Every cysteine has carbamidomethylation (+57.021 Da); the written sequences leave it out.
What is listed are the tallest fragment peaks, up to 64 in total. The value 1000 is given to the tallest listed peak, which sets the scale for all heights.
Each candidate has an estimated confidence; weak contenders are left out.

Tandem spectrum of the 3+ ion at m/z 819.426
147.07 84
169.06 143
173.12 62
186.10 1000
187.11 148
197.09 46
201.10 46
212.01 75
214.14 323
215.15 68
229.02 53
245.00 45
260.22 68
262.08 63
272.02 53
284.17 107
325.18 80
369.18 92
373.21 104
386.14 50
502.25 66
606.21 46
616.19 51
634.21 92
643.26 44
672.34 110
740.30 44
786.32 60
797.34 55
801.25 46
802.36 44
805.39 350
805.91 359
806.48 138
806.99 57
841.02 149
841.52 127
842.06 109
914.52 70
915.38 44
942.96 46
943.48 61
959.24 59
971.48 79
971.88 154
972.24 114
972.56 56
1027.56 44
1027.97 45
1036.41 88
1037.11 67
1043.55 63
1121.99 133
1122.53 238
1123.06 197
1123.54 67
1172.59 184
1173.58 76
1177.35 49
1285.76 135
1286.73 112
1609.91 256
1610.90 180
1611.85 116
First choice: NVGDEGGFAPNILENKEGLELLK, 0.99
Modified residues: none; Chemical formula: C108H174N28O37; Share of listed intensity explained: 55%; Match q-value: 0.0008; Protein: Alpha-enolase (ENO1, P06733); Position in protein: 206-228; Taxon: Homo sapiens; Precursor neutral mass: 2455.256 Da; Peptide ends: one end was not made by the enzyme; Residues whose order the peaks leave open: N1-V2, G3-D4, P10-I12, N15-E17, G18-L19
Assigned peaks:
* 186.10 = a_2
* 805.91 = y_14²⁺
* 214.14 = b_2
* 1609.91 = y_14
* 1122.53 = y_21²⁺
* 1172.59 = y_10
* 1610.90 = y_14 iso1
* 971.88 = y_18²⁺
* 841.02 = y_15²⁺
* 1285.76 = y_11
* 1286.73 = y_11 iso1
* 672.34 = y_6
* 373.21 = y_3
* 369.18 = b_4-NH3
* 1036.41 = y_19²⁺
* 147.07 = y_1
* 1173.58 = y_10 iso1
* 914.52 = y_16²⁺
* 260.22 = y_2
* 502.25 = y_4
* 1043.55 = y_9
* 943.48 = y_17²⁺
* 386.14 = b_4
* 197.09 = b_2-NH3

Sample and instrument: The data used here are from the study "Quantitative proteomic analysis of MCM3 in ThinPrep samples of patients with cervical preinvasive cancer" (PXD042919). Sample organism: Homo sapiens. Pilot clinical proteomics study testing whether proteins measured in residual ThinPrep cervical cytology samples (notably MCM3 and EVPL) can discriminate women with no lesion (NILM), ASC-US and low-grade lesion or worse (≥LSIL). These runs are the label-free DDA shotgun analyses of individual patient ThinPrep samples, measured in monthly batches on two Orbitrap instruments; targeted PRM was used for quantification. Experimental condition: material: cervical cytology cells (ThinPrep liquid-based sample); method: Orbitrap Fusion Lumos, DDA. Peptides were generated by digestion with trypsin. Fragment masses are of low resolution, good to about 0.5 m/z.